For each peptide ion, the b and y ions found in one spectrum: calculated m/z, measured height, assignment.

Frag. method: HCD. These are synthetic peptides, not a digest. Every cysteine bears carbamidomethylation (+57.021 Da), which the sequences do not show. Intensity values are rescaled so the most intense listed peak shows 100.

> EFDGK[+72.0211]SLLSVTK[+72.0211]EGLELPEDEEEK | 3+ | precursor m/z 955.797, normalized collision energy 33
  [147.11]=2 "y1"
  [276.16]=4 "y2"
  [277.12]=1 "b2"
  [392.15]=1 "b3"
  [405.20]=4 "y3"
  [438.19]=10 "y7++"
  [449.17]=1 "b4"
  [494.73]=2 "y8++"
  [534.24]=7 "y4"
  [649.27]=12 "y5"
  [649.28]=12 "b5"
  [736.31]=3 "b6"
  [778.31]=4 "y6"
  [808.88]=1 "y13++"
  [849.40]=6 "b7"
  [875.36]=100 "y7"
  [988.45]=33 "y8"
  [1117.49]=21 "y9"
  [1230.57]=17 "y10"
  [1237.62]=1 "y21++"
  [1287.60]=23 "y11"
  [1416.64]=10 "y12"
  [1616.75]=2 "y13"
  [1717.80]=2 "y14"
  [1903.90]=1 "y16"

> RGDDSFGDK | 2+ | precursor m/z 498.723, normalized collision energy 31
  [147.11]=97 "y1"
  [214.13]=2 "b2"
  [262.14]=35 "y2"
  [266.11]=1 "b5++"
  [319.16]=39 "y3"
  [329.16]=19 "b3"
  [339.65]=1 "b6++"
  [368.16]=2 "b7++"
  [444.18]=63 "b4"
  [466.23]=10 "y4"
  [531.22]=41 "b5"
  [553.26]=32 "y5"
  [668.29]=8 "y6"
  [678.28]=25 "b6"
  [735.31]=40 "b7"
  [783.32]=1 "y7"
  [840.34]=6 "y8"
  [850.33]=100 "b8"

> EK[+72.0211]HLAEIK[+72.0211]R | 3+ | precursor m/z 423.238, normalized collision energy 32
  [175.12]=64 "y1"
  [234.12]=3 "b3++"
  [244.66]=18 "y3++"
  [290.66]=2 "b4++"
  [326.18]=9 "b5++"
  [330.17]=2 "b2"
  [375.24]=100 "y2"
  [390.70]=3 "b6++"
  [467.22]=38 "b3"
  [469.77]=7 "y7++"
  [488.32]=76 "y3"
  [569.83]=4 "y8++"
  [580.31]=12 "b4"
  [617.36]=87 "y4"
  [651.35]=6 "b5"
  [688.40]=37 "y5"
  [780.39]=5 "b6"
  [801.48]=6 "y6"
  [893.47]=1 "b7"

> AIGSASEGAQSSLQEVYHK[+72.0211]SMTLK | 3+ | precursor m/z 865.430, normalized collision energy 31
  [147.11]=24 "y1"
  [185.13]=100 "b2"
  [242.15]=41 "b3"
  [260.20]=16 "y2"
  [329.18]=16 "b4"
  [361.24]=25 "y3"
  [400.22]=8 "b5"
  [458.75]=2 "y7++"
  [487.25]=6 "b6"
  [492.29]=10 "y4"
  [540.28]=2 "y8++"
  [579.32]=25 "y5"
  [589.82]=2 "y9++"
  [616.29]=3 "b7"
  [654.34]=6 "y10++"
  [673.32]=5 "b8"
  [718.37]=5 "y11++"
  [744.35]=4 "b9"
  [774.91]=8 "y12++"
  [779.43]=28 "y6"
  [818.42]=9 "y13++"
  [861.94]=30 "y14++"
  [872.41]=1 "b10"
  [916.49]=31 "y7"
  [925.97]=9 "y15++"
  [959.44]=2 "b11"
  [961.49]=21 "y16++"
  [990.00]=60 "y17++"
  [1054.52]=15 "y18++"
  [1079.56]=37 "y8"
  [1098.04]=36 "y19++"
  [1117.52]=1 "b21++"
  [1133.55]=20 "y20++"
  [1168.05]=2 "b22++"
  [1177.07]=6 "y21++"
  [1178.62]=19 "y9"
  [1205.58]=27 "y22++"
  [1262.12]=1 "y23++"
  [1307.67]=23 "y10"
  [1416.66]=1 "b15"
  [1435.72]=15 "y11"
  [1548.81]=8 "y12"
  [1635.84]=9 "y13"
  [1722.87]=8 "y14"
  [1815.85]=1 "b18"
  [1850.93]=1 "y15"
  [1921.97]=1 "y16"
  [1978.99]=1 "y17"

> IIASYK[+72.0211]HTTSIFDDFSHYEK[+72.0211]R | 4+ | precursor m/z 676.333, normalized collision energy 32
  [175.12]=63 "y1"
  [227.18]=77 "b2"
  [298.21]=17 "b3"
  [334.17]=3 "y4++"
  [375.24]=42 "y2"
  [385.24]=6 "b4"
  [402.70]=40 "y5++"
  [446.22]=26 "y6++"
  [504.28]=29 "y3"
  [510.24]=25 "y11+++"
  [517.27]=12 "b13+++"
  [519.75]=2 "y7++"
  [548.31]=11 "b5"
  [587.81]=18 "b10++"
  [604.63]=5 "b15+++"
  [652.30]=5 "y15+++"
  [667.34]=51 "y4"
  [708.31]=4 "y10++"
  [717.89]=4 "b12++"
  [719.01]=33 "y16+++"
  [764.86]=7 "y11++"
  [773.36]=10 "y17+++"
  [802.37]=20 "y18+++"
  [804.40]=28 "y5"
  [826.05]=100 "y19+++"
  [843.40]=2 "b20+++"
  [858.90]=14 "y13++"
  [863.75]=14 "y20+++"
  [891.43]=28 "y6"
  [909.42]=34 "y14++"
  [977.95]=24 "y15++"
  [1038.50]=3 "y7"
  [1078.01]=12 "y16++"
  [1153.53]=4 "y8"
  [1268.55]=15 "y9"
  [1415.62]=3 "y10"
  [1716.79]=9 "y13"

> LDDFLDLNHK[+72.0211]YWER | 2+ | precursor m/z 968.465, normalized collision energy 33
  [175.12]=45 "y1"
  [229.12]=29 "b2"
  [304.16]=17 "y2"
  [344.15]=94 "b3"
  [490.24]=27 "y3"
  [491.21]=24 "b4"
  [552.76]=4 "y7++"
  [604.30]=7 "b5"
  [609.31]=10 "y8++"
  [653.30]=53 "y4"
  [666.82]=19 "y9++"
  [719.32]=16 "b6"
  [723.36]=15 "y10++"
  [796.90]=18 "y11++"
  [832.41]=3 "b7"
  [853.42]=57 "y5"
  [854.41]=32 "y12++"
  [911.92]=8 "y13++"
  [946.45]=2 "b8"
  [990.48]=61 "y6"
  [1083.51]=9 "b9"
  [1104.52]=73 "y7"
  [1217.61]=58 "y8"
  [1283.63]=11 "b10"
  [1332.63]=100 "y9"
  [1445.72]=36 "y10"
  [1446.69]=30 "b11"
  [1592.79]=5 "y11"
  [1632.77]=2 "b12"
  [1707.81]=4 "y12"
  [1761.81]=2 "b13"
  [1822.84]=2 "y13"

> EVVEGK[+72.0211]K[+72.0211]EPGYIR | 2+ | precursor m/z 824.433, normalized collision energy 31
  [175.12]=27 "y1"
  [229.12]=82 "b2"
  [288.20]=21 "y2"
  [328.19]=16 "b3"
  [451.27]=7 "y3"
  [457.23]=5 "b4"
  [467.75]=3 "y7++"
  [508.29]=13 "y4"
  [567.81]=8 "y8++"
  [596.32]=2 "y9++"
  [605.34]=100 "y5"
  [710.38]=1 "y11++"
  [714.37]=2 "b6"
  [734.38]=31 "y6"
  [759.91]=1 "y12++"
  [914.48]=1 "b7"
  [934.50]=53 "y7"
  [1043.53]=2 "b8"
  [1134.62]=9 "y8"
  [1191.64]=47 "y9"
  [1197.60]=1 "b10"
  [1320.68]=26 "y10"
  [1419.75]=13 "y11"
  [1518.82]=1 "y12"

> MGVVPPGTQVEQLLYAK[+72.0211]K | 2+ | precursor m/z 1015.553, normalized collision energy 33
  [147.11]=13 "y1"
  [189.07]=32 "b2"
  [288.14]=67 "b3"
  [347.23]=23 "y2"
  [387.21]=6 "b4"
  [418.27]=17 "y3"
  [484.26]=2 "b5"
  [581.33]=14 "y4"
  [582.34]=4 "y9++"
  [694.41]=6 "y5"
  [773.93]=14 "y13++"
  [807.50]=2 "y6"
  [822.45]=100 "y14++"
  [935.56]=4 "y7"
  [966.51]=4 "b10"
  [1064.60]=17 "y8"
  [1163.67]=6 "y9"
  [1291.73]=2 "y10"
  [1449.78]=6 "b14"
  [1449.79]=6 "y12"
  [1546.85]=12 "y13"
  [1643.90]=30 "y14"

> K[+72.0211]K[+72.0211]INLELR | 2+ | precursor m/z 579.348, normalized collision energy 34
  [175.12]=12 "y1"
  [288.20]=19 "y2"
  [371.23]=1 "b5++"
  [401.24]=26 "b2"
  [417.25]=8 "y3"
  [479.29]=1 "y7++"
  [514.32]=8 "b3"
  [530.33]=8 "y4"
  [628.37]=2 "b4"
  [644.37]=41 "y5"
  [741.45]=2 "b5"
  [757.46]=100 "y6"
  [870.49]=1 "b6"
  [957.57]=36 "y7"

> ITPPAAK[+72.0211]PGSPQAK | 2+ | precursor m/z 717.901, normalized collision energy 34
  [147.11]=7 "y1"
  [215.14]=7 "b2"
  [218.15]=6 "y2"
  [346.21]=1 "y3"
  [442.75]=1 "y8++"
  [443.26]=10 "y4"
  [530.29]=1 "y5"
  [562.31]=16 "y11++"
  [587.31]=2 "y6"
  [610.84]=100 "y12++"
  [684.37]=38 "y7"
  [884.48]=6 "y8"
  [955.52]=7 "y9"
  [1026.56]=5 "y10"
  [1123.61]=14 "y11"
  [1220.66]=8 "y12"

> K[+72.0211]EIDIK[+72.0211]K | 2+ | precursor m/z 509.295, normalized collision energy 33
  [147.11]=22 "y1"
  [330.17]=63 "b2"
  [347.23]=64 "y2"
  [443.25]=20 "b3"
  [460.31]=33 "y3"
  [558.28]=26 "b4"
  [575.34]=46 "y4"
  [671.36]=8 "b5"
  [688.42]=100 "y5"
  [817.47]=46 "y6"
  [871.48]=1 "b6"